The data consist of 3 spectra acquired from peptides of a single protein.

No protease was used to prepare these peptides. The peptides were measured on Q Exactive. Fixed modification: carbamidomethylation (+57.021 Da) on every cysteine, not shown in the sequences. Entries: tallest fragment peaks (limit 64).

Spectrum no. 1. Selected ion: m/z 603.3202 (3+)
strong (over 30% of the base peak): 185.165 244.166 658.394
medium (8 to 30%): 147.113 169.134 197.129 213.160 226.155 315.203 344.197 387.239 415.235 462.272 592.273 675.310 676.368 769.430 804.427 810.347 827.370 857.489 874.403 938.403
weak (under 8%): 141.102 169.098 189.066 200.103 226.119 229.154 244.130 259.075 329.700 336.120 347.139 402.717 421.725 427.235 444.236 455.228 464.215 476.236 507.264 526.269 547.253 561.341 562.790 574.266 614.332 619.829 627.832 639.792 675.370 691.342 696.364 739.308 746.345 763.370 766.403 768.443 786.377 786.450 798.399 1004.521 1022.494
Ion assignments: 147.113 -> y1 +K, 244.166 -> y2 +P, 315.203 -> y3 +A, 462.272 -> y4 +F, 561.341 -> y5 +V, 658.394 -> y6 +P, 329.700 -> y6(2+), 786.450 -> y7 +Q, 857.489 -> y8 +A, 1004.521 -> y9 +M[Oxidation], 798.399 -> y14(2+), 213.160 -> b2 +LV, 676.368 -> b6, 804.427 -> b7 +Q, 402.717 -> b7(2+), 476.236 -> b8(2+) +M[Oxidation], 1022.494 -> b9 +A, 226.155 -> y2-18, 769.430 -> y7-17, 766.403 -> y14-64(2+), 185.165 -> a2, 141.102 -> internal-AP-28, 169.098 -> internal-AP, 169.134 -> internal-PV-28, 197.129 -> internal-PV, 200.103 -> internal-AQ, 226.119 -> internal-QP, 244.130 -> internal-KD, 336.120 -> internal-DGY, 344.197 -> internal-PVF, 347.139 -> internal-QM[Oxidation]A, 415.235 -> internal-PVFA, 464.215 -> internal-KDGY
Possible peptides: {"LVKDGYQM[Oxidation]AQPVFAPK": "almost certain"}

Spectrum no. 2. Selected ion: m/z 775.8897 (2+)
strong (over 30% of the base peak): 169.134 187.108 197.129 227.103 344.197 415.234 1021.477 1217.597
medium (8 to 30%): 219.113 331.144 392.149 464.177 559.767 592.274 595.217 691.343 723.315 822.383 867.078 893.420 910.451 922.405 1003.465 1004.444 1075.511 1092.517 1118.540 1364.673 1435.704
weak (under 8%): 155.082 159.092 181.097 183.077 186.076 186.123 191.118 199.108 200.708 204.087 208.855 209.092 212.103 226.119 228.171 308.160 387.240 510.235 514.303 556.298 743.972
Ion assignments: 187.108 -> y2 +AP, 228.171 -> b2 +VK, 691.343 -> b6, 822.383 -> b7 +M, 893.420 -> b8 +A, 1021.477 -> b9 +Q, 1118.540 -> b10 +P, 559.767 -> b10(2+), 1217.597 -> b11 +V, 1364.673 -> b12 +F, 1435.704 -> b13 +A, 415.234 -> y4-18, 1003.465 -> b9-18, 1004.444 -> b9-17, 331.144 -> internal-QMA, 344.197 -> internal-PVF, 464.177 -> internal-DGYQ
Possible peptides: {"VKDGYQMAQPVFAP": "almost certain"}

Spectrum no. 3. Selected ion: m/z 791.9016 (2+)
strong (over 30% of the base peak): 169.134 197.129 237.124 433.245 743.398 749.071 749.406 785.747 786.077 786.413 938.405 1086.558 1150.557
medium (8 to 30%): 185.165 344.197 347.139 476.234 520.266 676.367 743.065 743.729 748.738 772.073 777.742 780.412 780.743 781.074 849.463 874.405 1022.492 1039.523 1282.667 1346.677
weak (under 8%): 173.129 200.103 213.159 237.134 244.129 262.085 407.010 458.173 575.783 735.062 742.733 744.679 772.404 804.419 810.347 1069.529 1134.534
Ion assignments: 237.124 -> y2 +FA, 433.245 -> y4 +PV, 213.159 -> b2 +LV, 676.367 -> b6, 804.419 -> b7 +Q, 476.234 -> b8(2+) +M[Oxidation], 1022.492 -> b9 +A, 1150.557 -> b10 +Q, 575.783 -> b10(2+), 1346.677 -> b12 +PV, 786.413 -> b7-18, 1086.558 -> b10-64, 185.165 -> a2, 344.197 -> internal-PVF, 347.139 -> internal-QM[Oxidation]A
Possible peptides: {"LVKDGYQM[Oxidation]AQPVFA": "almost certain"}

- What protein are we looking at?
  Macrophage colony-stimulating factor 1 receptor (Csf1r, P09581, Mus musculus).

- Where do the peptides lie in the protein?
  LVKDGYQMAQPVFA (866-879), LVKDGYQMAQPVFAPK (866-881), VKDGYQMAQPVFAP (867-880).

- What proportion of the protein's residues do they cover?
  2%, that is 16 of 977 residues.